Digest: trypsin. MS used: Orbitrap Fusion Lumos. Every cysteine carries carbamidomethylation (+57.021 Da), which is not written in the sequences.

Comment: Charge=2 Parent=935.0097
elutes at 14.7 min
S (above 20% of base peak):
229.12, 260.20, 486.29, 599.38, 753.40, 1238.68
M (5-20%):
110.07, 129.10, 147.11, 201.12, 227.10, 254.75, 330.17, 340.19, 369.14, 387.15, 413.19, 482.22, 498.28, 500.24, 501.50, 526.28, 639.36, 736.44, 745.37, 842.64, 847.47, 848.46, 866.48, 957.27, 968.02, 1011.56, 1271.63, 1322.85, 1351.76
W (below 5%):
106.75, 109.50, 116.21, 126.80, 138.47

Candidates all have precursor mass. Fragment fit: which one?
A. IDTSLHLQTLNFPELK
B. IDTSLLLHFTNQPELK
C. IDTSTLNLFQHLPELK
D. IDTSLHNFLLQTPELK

Answer: C

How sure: firm
Annotated peaks: 486.29 -> y4; 1238.68 -> y10; 229.12 -> b2; 260.20 -> y2; 599.38 -> y5; 736.44 -> y6; 330.17 -> b3; 1351.76 -> y11; 227.10 -> internal PE; 500.24 -> b5-18; 147.11 -> y1; 201.12 -> a2; 340.19 -> internal LPE; 413.19 -> internal FQH; 526.28 -> internal LFQH; 1011.56 -> y8; 129.10 -> y1-18; 110.07 -> H immonium; 745.37 -> b7; 847.47 -> y7-17